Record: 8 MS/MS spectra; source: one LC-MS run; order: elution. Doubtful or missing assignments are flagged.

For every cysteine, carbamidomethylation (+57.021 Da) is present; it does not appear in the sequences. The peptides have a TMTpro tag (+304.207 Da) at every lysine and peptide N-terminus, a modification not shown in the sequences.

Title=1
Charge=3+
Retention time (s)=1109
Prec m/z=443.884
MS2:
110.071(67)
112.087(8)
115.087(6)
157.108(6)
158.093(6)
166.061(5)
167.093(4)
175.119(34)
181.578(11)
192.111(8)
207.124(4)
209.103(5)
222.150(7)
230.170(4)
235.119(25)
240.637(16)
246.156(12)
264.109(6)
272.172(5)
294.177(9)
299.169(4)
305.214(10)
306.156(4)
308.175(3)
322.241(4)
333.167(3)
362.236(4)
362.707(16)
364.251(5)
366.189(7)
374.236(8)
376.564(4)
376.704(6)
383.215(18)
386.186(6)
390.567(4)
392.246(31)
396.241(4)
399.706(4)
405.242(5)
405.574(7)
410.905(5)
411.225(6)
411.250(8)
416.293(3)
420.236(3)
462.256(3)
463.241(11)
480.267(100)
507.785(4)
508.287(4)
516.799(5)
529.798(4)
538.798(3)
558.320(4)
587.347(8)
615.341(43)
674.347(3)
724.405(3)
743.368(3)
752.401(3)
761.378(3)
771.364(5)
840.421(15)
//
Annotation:
- y1 +R, 175.119
- y2 +A, 246.156
- y3 +H, 383.215
- y3^2+, 192.111
- y4 +P, 480.267
- y4^2+, 240.637
- y6 +GH, 674.347
- b1 +S, 392.246
- y1-18, 157.108
- y1-17, 158.093
- y3-17, 366.189
- y4-18, 462.256
- y4-17, 463.241
- y7-98, 743.368
- y8-98, 840.421
- b3-98, 558.320
- b4-98, 615.341
- b5-98, 752.401
- b5-98^2+, 376.704
- a1, 364.251
- precursor-98^3+, 411.225
- HP-28 internal, 207.124
- HA internal, 209.103
- HP internal, 235.119
- PHA internal, 306.156
- immonium H, 110.071
- immonium R-17, 112.087
- intact tag, 305.214
Possible identities:
#1 SPS(ph)GHPHAR (95%)
Elemental formula: C47[13C]7H86N17[15N]2O18P
Precursor neutral mass: 1328.630 Da

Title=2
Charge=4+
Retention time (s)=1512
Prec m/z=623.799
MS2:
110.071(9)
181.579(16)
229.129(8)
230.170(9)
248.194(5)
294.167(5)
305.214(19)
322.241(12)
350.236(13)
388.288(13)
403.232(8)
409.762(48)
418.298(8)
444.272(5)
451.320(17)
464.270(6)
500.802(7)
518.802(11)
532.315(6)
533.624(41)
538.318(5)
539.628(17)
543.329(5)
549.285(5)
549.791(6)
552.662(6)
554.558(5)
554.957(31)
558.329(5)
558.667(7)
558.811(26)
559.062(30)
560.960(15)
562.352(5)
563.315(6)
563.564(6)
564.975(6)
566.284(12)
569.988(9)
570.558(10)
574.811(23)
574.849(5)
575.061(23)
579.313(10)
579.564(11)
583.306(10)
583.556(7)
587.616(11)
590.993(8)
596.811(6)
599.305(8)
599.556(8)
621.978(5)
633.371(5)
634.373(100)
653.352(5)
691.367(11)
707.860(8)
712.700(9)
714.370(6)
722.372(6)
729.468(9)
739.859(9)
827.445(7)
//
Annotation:
- y1 +K, 451.320
- y4^2+ +PNR, 409.762
- b1 +I, 418.298
- b3 +TD, 634.373
- b5^2+ +HR, 464.270
- y5-98^2+, 444.272
- precursor-98^4+, 599.305
- immonium H, 110.071
- intact tag, 305.214
- precursor-98^4+ M+1, 599.556
Possible identities:
#1 ITDHRHM(ox)S(ph)ES(ph)PNRK (90%)
Elemental formula: C85[13C]14H166N28[15N]4O36P2S
Precursor neutral mass: 2491.167 Da

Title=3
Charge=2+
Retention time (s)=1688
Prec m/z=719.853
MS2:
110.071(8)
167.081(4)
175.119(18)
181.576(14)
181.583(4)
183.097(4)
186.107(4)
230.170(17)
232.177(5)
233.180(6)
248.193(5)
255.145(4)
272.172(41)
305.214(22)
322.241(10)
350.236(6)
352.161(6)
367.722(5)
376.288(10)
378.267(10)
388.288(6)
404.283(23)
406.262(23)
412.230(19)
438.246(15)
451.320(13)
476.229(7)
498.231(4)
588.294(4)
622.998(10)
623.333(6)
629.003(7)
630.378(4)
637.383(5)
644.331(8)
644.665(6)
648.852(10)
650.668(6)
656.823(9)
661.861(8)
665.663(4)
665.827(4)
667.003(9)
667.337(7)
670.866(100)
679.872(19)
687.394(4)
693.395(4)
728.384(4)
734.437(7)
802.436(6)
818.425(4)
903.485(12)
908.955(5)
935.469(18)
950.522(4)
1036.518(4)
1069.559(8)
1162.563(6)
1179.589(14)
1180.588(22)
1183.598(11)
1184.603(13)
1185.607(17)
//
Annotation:
- y1 +R, 175.119
- y2 +P, 272.172
- b1 +T, 406.262
- b5, 802.436
- b6 +T, 903.485
- y2-17, 255.145
- y4-98, 438.246
- y9-98, 935.469
- b8-98, 1069.559
- a1, 378.267
- precursor-98^2+, 670.866
- PGNQT internal, 498.231
- intact tag, 305.214
Possible identities:
#1 TPGNQTPS(ph)PR (99%)
Elemental formula: C51[13C]7H97N16[15N]2O22P
Precursor neutral mass: 1437.691 Da

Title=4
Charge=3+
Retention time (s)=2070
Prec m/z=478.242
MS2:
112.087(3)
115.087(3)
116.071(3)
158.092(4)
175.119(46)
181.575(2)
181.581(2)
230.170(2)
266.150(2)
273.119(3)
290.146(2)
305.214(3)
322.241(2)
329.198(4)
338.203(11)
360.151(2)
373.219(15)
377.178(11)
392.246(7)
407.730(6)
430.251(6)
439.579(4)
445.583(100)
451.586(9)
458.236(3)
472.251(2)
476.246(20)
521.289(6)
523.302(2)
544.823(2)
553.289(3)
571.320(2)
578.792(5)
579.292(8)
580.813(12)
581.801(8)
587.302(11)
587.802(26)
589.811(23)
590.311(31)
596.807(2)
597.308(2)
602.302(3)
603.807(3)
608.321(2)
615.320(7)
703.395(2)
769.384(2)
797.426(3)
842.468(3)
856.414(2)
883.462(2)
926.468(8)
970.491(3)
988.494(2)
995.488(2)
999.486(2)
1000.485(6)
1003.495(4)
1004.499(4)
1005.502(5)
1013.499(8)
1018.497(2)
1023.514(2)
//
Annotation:
- y1 +R, 175.119
- y2 +D, 290.146
- y3 +S, 377.178
- y4 +V, 476.246
- y6^2+ +LR, 373.219
- b1 +S, 392.246
- b2 +E, 521.289
- y1-17, 158.092
- y2-17, 273.119
- y3-17, 360.151
- y4-18, 458.236
- y5-17, 615.320
- y7-98^2+, 407.730
- y8-98^2+, 472.251
- b3-98, 590.311
- b4-98, 703.395
- b5-98^2+, 430.251
- b7-98^2+, 523.302
- b8-98^2+, 580.813
- precursor-98^3+, 445.583
- immonium R-17, 112.087
- intact tag, 305.214
Possible identities:
#1 SES(ph)LRVSDR (99%)
Elemental formula: C49[13C]7H99N16[15N]2O23P
Precursor neutral mass: 1431.704 Da

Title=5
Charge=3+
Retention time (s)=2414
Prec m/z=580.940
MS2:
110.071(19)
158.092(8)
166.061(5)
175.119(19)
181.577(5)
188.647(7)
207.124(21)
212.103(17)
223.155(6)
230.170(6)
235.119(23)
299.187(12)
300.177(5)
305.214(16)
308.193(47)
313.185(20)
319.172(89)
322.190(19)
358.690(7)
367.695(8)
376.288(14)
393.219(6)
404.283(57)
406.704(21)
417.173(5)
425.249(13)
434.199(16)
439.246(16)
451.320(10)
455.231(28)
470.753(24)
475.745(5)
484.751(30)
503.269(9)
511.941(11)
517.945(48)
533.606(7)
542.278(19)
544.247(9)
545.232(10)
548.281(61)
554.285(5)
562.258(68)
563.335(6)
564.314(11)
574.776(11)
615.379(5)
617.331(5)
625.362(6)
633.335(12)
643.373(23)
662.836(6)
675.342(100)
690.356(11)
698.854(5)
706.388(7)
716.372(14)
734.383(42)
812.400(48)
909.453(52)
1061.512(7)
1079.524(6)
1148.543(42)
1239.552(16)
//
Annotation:
- y1 +R, 175.119
- y3 +GS, 319.172
- y4 +D, 434.199
- y5 +Q, 562.258
- y6 +I, 675.342
- y7 +H, 812.400
- y7^2+, 406.704
- y8 +P, 909.453
- y8^2+, 455.231
- b1 +V, 404.283
- b2 +C, 564.314
- y1-17, 158.092
- y4-17, 417.173
- y5-18, 544.247
- y5-17, 545.232
- y10-98, 1079.524
- y11-98, 1239.552
- b3-98, 633.335
- b4-98, 734.383
- b6-98^2+, 484.751
- b9-98^2+, 662.836
- a1, 376.288
- precursor-98^3+, 548.281
- PH-28 internal, 207.124
- PH internal, 235.119
- immonium H, 110.071
- intact tag, 305.214
Possible identities:
#1 VCS(ph)TPHIQDGSR (80%)
#2 VCST(ph)PHIQDGSR (20%)
The peaks do not settle the modification site.
Precursor neutral mass: 1739.798 Da

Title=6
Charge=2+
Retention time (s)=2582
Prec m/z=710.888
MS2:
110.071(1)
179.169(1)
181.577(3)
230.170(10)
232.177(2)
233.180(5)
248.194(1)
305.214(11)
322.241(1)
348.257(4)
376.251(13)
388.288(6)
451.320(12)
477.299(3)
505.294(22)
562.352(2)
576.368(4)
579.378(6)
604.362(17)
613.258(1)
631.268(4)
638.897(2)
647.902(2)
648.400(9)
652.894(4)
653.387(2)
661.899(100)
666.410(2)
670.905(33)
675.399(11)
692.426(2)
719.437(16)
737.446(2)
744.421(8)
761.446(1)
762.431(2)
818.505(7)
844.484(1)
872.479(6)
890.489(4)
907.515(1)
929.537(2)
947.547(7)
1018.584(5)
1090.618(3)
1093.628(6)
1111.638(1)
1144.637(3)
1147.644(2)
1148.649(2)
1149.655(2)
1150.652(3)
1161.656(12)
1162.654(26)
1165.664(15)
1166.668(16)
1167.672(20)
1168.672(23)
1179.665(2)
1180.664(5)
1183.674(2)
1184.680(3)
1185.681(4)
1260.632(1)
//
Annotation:
- y1 +K, 451.320
- y2 +Q, 579.378
- b1 +A, 376.251
- b2 +E, 505.294
- b3 +V, 604.362
- b4 +A, 675.399
- y2-17, 562.352
- y3-98, 648.400
- y4-98, 719.437
- y5-98, 818.505
- y6-98, 947.547
- b5-98, 744.421
- b6-98, 872.479
- a1, 348.257
- a2, 477.299
- a3, 576.368
- precursor-98^2+, 661.899
- intact tag, 305.214
Possible identities:
#1 AEVAS(ph)QK (99%)
Elemental formula: C46[13C]14H104N11[15N]4O21P
Precursor neutral mass: 1419.761 Da

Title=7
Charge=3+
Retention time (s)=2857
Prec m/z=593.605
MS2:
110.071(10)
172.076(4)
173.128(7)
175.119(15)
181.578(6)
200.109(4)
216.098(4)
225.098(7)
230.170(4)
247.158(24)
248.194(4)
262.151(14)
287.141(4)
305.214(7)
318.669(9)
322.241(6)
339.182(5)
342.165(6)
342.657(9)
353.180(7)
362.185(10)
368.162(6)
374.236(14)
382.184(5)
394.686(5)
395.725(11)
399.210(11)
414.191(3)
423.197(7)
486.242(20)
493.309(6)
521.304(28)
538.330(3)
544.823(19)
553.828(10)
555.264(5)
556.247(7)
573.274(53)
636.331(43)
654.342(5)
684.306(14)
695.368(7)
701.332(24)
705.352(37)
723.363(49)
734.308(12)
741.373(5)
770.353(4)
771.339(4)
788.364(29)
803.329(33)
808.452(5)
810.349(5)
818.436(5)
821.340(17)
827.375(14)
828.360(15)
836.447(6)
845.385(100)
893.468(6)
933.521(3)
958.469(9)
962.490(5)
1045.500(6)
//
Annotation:
- y1 +R, 175.119
- y2 +S, 262.151
- y3 +H, 399.210
- y3^2+, 200.109
- y4 +S, 486.242
- y5 +S, 573.274
- y5^2+, 287.141
- y6 +Q, 701.332
- y7 +S, 788.364
- y7^2+, 394.686
- y8 +G, 845.385
- y8^2+, 423.197
- y9 +L, 958.469
- y10 +S, 1045.500
- b3 +S(ph)FD, 734.308
- b4 +S, 821.340
- y3-17, 382.184
- y5-18, 555.264
- y5-17, 556.247
- y6-17, 684.306
- y6-18^2+, 342.165
- y6-17^2+, 342.657
- y7-18, 770.353
- y7-17, 771.339
- y8-18, 827.375
- y8-17, 828.360
- y8-18^2+, 414.191
- b2-98, 521.304
- b3-98, 636.331
- b4-98, 723.363
- b4-18, 803.329
- b5-98, 836.447
- b6-98, 893.468
- SQ internal, 216.098
- SH internal, 225.098
- immonium H, 110.071
- intact tag, 305.214
Possible identities:
#1 S(ph)FDSLGSQSSHSR (99%)
Elemental formula: C64[13C]7H113N20[15N]2O29P
Precursor neutral mass: 1777.793 Da

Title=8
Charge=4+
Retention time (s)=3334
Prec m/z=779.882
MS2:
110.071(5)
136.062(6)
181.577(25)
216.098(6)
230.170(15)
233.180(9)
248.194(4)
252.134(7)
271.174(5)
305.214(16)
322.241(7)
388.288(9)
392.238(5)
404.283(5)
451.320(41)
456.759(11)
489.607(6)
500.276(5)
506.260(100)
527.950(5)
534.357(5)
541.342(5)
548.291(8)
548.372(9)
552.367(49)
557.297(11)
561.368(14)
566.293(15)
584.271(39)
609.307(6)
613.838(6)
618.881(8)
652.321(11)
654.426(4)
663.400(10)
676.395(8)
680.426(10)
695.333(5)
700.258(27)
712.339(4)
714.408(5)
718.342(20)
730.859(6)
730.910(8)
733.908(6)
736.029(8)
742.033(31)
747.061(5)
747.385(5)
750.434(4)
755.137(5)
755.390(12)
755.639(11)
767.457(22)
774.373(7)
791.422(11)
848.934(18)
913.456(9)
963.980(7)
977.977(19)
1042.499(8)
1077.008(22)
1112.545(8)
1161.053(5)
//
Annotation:
- y1 +K, 451.320
- y2 +T, 552.367
- y3 +Q, 680.426
- y4 +S, 767.457
- b4^2+, 561.368
- b5^2+ +D, 618.881
- b6^2+ +D, 676.395
- b7^2+ +D, 733.908
- b7^3+, 489.607
- b8^2+ +D, 791.422
- b8^3+, 527.950
- b9^2+ +D, 848.934
- b9^3+, 566.293
- b10^2+ +E, 913.456
- b10^3+, 609.307
- b11^2+ +E, 977.977
- b11^3+, 652.321
- b12^2+ +E, 1042.499
- b12^3+, 695.333
- y2-18, 534.357
- y3-17, 663.400
- y4-17, 750.434
- b13-98^2+, 1077.008
- precursor-98^4+, 755.390
- SQ internal, 216.098
- intact tag, 305.214
- precursor-98^4+ M+1, 755.639
Possible identities:
#1 RKLDDDDDDEEES(ph)VSQTK (99%)
Elemental formula: C107[13C]21H210N27[15N]6O53P
Precursor neutral mass: 3115.499 Da

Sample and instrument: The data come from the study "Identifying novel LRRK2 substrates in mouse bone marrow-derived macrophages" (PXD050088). This sample is of Mus musculus origin. Experimental condition: material: bone marrow-derived macrophages. The protease here was trypsin. Measured on Orbitrap Eclipse (HCD).